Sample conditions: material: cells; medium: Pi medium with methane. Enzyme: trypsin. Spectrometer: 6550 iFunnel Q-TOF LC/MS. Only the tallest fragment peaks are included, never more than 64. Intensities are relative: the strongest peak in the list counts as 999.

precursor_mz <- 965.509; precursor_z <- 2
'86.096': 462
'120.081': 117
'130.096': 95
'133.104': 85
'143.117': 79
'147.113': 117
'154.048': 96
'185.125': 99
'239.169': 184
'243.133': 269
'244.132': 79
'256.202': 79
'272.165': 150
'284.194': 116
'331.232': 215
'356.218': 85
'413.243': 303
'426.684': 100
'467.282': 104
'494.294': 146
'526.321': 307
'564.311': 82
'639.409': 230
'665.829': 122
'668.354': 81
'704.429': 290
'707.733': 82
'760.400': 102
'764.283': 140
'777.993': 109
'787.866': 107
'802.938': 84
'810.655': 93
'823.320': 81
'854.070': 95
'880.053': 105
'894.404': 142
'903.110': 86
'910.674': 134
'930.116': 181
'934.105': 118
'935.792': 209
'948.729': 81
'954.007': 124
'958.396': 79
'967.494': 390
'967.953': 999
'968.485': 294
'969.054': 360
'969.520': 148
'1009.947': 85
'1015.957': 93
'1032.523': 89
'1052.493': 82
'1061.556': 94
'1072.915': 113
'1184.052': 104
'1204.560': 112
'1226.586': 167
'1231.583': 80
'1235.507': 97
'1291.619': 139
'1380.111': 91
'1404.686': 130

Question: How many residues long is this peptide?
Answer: It contains 17 residues.

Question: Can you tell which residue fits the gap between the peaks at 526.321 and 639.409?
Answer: Difference 113.088, in line with leucine or isoleucine (L/I) (residue mass 113.084).

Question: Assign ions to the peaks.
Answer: 86.096 [immonium L/I], 526.321 [b5], 413.243 [b4], 704.429 [y6], 639.409 [b6], 331.232 [y3], 1226.586 [b11], 494.294 [y4], 1291.619 [y11], 1404.686 [y12], 147.113 [y1], 284.194 [b3], 1061.556 [y9], 356.218 [int. ILE], 256.202 [a3], 143.117 [a2]

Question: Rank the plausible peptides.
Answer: {"GILEILDDDNQPIYALK": "99%"}

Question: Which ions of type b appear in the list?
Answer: b3, b4, b5, b6 and b11.

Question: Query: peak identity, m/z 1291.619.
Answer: m/z 1291.619 is labelled y11, which refers to the last 11 residues (DDDNQPIYALK), charge 1+.

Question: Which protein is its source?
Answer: Phenylacetate--CoA ligase (MEALZ_2705, G4SYT3), residues 281 to 297.

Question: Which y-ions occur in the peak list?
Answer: y1, y3, y4, y6, y9, y11 and y12.